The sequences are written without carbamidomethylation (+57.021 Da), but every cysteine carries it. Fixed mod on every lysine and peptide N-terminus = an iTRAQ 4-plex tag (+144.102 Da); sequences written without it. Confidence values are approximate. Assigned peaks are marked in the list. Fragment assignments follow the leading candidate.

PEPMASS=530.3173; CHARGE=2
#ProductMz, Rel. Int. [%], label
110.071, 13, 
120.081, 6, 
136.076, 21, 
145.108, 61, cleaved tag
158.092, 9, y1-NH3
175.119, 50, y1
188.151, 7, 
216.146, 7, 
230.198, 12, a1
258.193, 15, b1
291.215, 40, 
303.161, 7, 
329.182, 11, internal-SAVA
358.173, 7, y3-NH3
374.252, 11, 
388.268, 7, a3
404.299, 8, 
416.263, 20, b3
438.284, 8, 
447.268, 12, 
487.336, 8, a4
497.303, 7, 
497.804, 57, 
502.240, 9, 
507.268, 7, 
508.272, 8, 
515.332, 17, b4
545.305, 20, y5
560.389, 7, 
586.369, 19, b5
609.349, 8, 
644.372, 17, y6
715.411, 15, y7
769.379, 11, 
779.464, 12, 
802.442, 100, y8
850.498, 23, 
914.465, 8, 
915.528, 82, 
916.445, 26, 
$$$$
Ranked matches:
- ISAVAVAER: secure
Modified residues: only the fixed ones | Chemical formula: C43[13C]3H82N13[15N]O14 | Matched intensity: 49% | Source protein: ATP-dependent RNA helicase A (Dhx9, O70133) | Protein's organism: Mus musculus

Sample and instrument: Origin (species): Mus musculus. Peptides were generated by digestion with trypsin. The instrument was Q Exactive.